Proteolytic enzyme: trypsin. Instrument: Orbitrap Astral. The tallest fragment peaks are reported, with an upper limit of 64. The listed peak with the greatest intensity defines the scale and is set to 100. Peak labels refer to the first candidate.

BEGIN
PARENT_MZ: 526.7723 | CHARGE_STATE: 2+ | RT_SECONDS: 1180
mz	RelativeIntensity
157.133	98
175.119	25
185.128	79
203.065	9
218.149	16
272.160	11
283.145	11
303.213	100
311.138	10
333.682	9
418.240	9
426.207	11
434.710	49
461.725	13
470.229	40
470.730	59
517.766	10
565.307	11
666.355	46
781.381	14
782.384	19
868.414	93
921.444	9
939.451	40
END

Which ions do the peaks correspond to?
a(2) at 157.133, y(7) at 868.414, b(2) at 185.128, y(7)++ at 434.710, y(5) at 666.355, y(8) at 939.451, y(8)++ at 470.229, y(6) at 781.381, b(3) at 272.160, precursor-H2O++ at 517.766, internal SD at 203.065, y(5)++ at 333.682, y(8)-H2O at 921.444

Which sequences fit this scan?
LASDDFRTK (95%)

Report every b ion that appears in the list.
b2 and b3.

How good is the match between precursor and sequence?
Calculated m/z: 526.7722; error: +0.2 ppm.

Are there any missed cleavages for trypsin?
The enzyme failed to cut after R7, giving a count of 1.